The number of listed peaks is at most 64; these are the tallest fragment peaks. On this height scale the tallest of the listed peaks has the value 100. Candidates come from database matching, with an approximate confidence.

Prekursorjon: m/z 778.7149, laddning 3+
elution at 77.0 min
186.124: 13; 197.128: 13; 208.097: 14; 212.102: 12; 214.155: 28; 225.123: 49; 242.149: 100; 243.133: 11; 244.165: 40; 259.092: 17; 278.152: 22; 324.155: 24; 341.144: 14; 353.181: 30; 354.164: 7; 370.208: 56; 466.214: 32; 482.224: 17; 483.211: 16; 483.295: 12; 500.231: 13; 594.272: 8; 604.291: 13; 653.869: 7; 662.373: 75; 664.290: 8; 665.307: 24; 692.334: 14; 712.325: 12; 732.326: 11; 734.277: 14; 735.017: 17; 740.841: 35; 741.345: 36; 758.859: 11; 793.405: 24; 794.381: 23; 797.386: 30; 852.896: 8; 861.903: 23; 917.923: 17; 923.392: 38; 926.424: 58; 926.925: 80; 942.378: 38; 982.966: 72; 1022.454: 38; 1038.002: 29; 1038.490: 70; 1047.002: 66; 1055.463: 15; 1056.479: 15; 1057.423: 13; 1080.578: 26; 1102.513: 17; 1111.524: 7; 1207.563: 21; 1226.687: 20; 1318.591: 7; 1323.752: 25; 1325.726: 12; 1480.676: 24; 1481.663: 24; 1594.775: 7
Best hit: LQQIEELGSEGKVEEAQGMMK (99%)
Modifications: none
Chemical formula: C97H164N26O36S2
Calculated monoisotopic mass: 2333.1243 Da
Protein: Luc7-like protein 3 (LUC7L3, O95232)
Protein's organism: Homo sapiens
Measured neutral mass: 2333.123 Da
Annotated peaks: 278.152 y2, 466.214 y4, 594.272 y5, 665.307 y6, 923.392 y8, 1022.454 y9, 604.291 y11++, 712.325 y13++, 1480.676 y14, 740.841 y14++, 797.386 y15++, 861.903 y16++, 926.424 y17++, 982.966 y18++, 1047.002 y19++, 242.149 b2, 370.208 b3, 483.295 b4, 732.326 y14-NH3++, 852.896 y16-H2O++, 1038.490 y19-NH3++, 1102.513 y20-NH3++, 225.123 b2-NH3, 353.181 b3-NH3, 214.155 a2, 186.124 GK internal, 243.133 IE internal, 259.092 EE internal, 500.231 QIEE internal, 741.345 y14++ iso1, 926.925 y17++ iso1

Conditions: In terms of species, the sample is from Homo sapiens. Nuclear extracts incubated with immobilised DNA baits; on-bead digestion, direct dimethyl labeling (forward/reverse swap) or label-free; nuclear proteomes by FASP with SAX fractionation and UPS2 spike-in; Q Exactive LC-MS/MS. Conditions of this sample: strain: K562; treatment: none (nuclear proteome); extract: nuclear extract, FASP digest; method: label-free, SAX fractionation; fraction: SAX pH 4. The method of fragmentation was HCD.